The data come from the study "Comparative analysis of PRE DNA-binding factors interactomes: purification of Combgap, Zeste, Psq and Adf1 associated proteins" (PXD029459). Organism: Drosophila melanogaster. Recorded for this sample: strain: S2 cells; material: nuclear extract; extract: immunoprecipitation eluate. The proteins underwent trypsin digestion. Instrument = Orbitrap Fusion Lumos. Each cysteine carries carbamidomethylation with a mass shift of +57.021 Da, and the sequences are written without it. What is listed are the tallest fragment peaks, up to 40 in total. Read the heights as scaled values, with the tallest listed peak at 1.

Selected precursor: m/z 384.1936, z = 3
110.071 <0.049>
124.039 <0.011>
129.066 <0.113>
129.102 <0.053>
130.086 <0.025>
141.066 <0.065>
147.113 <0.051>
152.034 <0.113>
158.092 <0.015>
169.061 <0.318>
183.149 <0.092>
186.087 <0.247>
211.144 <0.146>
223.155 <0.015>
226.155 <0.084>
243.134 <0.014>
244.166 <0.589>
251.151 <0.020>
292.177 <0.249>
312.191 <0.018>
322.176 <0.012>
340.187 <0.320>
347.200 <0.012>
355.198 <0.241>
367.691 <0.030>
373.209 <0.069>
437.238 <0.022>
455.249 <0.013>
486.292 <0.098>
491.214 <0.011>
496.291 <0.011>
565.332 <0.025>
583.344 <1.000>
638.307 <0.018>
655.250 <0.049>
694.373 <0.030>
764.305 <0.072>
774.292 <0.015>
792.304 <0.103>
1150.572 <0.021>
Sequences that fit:
  HLCEDHVLK (0.90)
Elemental formula: C49H79N15O15S | Mass error: -1.0 ppm | Explained intensity: 9% | Bonds covered: 4 of 8 | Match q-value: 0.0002 | Source protein: Canopy b (CNPYb, Q9VVW7) | Residues: 181-189 | Taxon: Drosophila melanogaster | Neutral mass: 1149.559 Da
Assignments: 792.30 (b6) | 129.10 (y1-H2O) | 147.11 (y1) | 655.25 (b5) | 110.07 (imm H) | 130.09 (y1-NH3) | 1150.57 (precursor) | 251.15 (b2) | 774.29 (b6-H2O) | 223.16 (a2)